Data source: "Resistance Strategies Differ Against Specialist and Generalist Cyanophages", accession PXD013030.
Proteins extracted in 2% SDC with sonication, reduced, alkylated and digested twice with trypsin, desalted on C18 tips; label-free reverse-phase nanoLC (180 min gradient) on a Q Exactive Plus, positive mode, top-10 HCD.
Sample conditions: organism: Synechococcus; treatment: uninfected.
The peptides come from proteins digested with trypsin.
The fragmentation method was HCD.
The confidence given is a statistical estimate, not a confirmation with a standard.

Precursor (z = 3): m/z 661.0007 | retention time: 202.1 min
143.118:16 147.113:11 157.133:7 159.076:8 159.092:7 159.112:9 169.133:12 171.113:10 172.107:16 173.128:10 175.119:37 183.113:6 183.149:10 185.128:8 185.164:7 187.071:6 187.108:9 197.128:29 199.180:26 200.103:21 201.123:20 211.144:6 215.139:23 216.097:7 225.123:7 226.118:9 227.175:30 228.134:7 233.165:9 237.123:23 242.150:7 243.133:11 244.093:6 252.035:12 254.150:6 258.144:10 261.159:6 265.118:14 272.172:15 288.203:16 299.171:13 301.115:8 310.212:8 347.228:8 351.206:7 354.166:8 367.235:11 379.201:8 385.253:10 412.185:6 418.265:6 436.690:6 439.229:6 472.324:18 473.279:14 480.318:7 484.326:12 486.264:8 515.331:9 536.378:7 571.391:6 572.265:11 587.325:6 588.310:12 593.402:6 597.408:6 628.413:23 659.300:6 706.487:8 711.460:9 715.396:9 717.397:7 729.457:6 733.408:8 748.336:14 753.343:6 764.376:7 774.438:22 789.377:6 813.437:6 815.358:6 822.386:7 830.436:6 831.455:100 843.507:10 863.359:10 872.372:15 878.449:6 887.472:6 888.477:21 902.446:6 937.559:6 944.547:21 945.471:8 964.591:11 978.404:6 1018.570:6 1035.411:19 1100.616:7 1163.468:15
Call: [+57.0215]-AAVSADSSGSFIGGGELASLK
Confidence: about even, 40%
Neutral mass: 1979.980 Da
What each peak is: y1 at 147.113, a2 at 172.107, b2 at 200.103, y4-NH3^2 at 201.123, int(IGG) at 228.134, int(GGE) at 244.093, int(AVS) at 258.144, b3 at 299.171, int(GGGE) at 301.115, y3 at 347.228, y4 at 418.265, b5-H2O at 439.229, b6 at 572.265, b7 at 659.300, y8 at 774.438, y9-H2O at 813.437, y9 at 831.455, b10-H2O at 872.372, y10 at 944.547